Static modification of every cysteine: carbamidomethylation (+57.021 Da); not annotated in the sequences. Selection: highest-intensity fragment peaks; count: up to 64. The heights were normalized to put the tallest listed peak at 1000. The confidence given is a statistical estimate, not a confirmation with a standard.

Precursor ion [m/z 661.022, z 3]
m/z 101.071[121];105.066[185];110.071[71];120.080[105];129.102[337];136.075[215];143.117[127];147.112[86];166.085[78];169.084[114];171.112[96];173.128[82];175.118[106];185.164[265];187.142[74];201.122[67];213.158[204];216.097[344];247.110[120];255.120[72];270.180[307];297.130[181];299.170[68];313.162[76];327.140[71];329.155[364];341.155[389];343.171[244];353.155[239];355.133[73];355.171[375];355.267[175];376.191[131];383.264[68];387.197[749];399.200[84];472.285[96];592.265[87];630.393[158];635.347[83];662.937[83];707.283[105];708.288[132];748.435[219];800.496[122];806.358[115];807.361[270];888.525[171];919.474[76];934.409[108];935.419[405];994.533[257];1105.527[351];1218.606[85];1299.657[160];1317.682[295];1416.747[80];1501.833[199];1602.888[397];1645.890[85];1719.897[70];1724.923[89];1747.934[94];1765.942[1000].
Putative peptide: SQYTTGRGSSGVGLTAAVLR - 0.90
Modified residues: none
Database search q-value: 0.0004
Assigned peaks: 101.071 immonium Q, 136.075 immonium Y, 175.118 y1, 216.097 b2, 270.180 int. VGL, 630.393 y6, 800.496 y8, 1501.833 y16, 1602.888 y17, 1747.934 y18-18, 1765.942 y18

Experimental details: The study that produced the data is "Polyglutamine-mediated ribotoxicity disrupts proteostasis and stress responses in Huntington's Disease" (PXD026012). The study covers Homo sapiens and Mus musculus. The proteins underwent trypsin digestion. Fragment m/z values are singly charged equivalents where a charge could be assigned, and as recorded otherwise.